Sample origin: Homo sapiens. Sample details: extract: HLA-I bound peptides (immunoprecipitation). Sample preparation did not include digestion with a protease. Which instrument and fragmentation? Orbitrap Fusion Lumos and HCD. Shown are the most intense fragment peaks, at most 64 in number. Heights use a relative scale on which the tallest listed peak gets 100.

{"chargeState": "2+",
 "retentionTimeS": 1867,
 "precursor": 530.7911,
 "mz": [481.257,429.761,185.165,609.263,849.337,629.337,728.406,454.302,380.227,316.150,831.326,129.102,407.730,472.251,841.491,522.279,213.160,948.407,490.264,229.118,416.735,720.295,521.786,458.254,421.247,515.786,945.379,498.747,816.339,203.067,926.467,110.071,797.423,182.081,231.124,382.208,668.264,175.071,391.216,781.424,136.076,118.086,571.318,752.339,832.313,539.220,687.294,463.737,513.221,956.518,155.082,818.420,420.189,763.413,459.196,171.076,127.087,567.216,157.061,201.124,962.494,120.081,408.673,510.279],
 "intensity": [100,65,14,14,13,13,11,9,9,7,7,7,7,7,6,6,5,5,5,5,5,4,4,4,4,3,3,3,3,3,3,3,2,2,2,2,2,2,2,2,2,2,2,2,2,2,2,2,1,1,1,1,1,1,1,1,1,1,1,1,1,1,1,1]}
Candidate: SDLVRSREV (prob. 0.98)
Monoisotopic mass: 1059.5673 Da; Precursor mass error: +0.4 ppm; Matched intensity: 38%; Cleavages seen: 5 of 8; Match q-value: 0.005; Taxon: Homo sapiens; Precursor neutral mass: 1059.568 Da; Order taken from the database: S1-D2, V4-R5, S6-R7
Fragment matches: 118.086: y1+, 175.071: a2+, 203.067: b2+, 229.118: y2-H2O+, 316.150: b3+, 407.730: b7++, 421.247: y7-NH3++, 429.761: y7++, 463.737: b8-NH3++, 472.251: b8++, 490.264: y4+, 521.786: precursor-H2O++, 522.279: precursor-NH3++, 571.318: b5+, 629.337: y5-NH3+, 728.406: y6-NH3+, 797.423: b7-NH3+, 841.491: y7-NH3+, 926.467: b8-NH3+, 956.518: y8-NH3+